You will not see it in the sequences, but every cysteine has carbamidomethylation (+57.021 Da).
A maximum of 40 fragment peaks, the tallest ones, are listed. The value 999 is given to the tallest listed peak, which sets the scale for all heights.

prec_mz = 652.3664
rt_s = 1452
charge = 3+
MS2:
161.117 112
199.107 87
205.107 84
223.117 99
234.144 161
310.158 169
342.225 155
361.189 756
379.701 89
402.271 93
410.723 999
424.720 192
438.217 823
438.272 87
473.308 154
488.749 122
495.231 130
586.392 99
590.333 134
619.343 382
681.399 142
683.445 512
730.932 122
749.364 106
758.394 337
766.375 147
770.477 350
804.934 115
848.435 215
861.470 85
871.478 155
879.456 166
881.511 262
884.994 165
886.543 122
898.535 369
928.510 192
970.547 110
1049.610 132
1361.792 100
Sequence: VSGGGHVAQIYAIRQAISK, probable, 90%
Modifications: none
Chemical formula: C86H143N27O25
Share of listed intensity explained: 22%
Bond coverage: 8 of 18
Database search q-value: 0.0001
Organism: Drosophila melanogaster
Residues whose order the peaks leave open: G3-H6, A8-I10, A12-A16, S18-K19
Peaks accounted for: 619.343 y18 3+, 928.510 y18 2+, 884.994 y17 2+, 234.144 y2, 681.399 y12 2+, 590.333 y17 3+, 1049.610 y9, 495.231 b6, 886.543 y8, 730.932 y13 2+, 804.934 b16 2+, 1361.792 y12, 861.470 b17 2+

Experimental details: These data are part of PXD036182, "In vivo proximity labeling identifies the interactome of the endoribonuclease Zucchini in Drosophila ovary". Sample organism: Drosophila melanogaster. Sample conditions: material: ovary; genotype: transgenic Zucchini-TurboID; treatment: bait: Zucchini-TurboID; extract: streptavidin-enriched biotinylated peptides. Protease for the digest: trypsin. Tandem mass spectra were obtained on Orbitrap Eclipse by means of HCD fragmentation.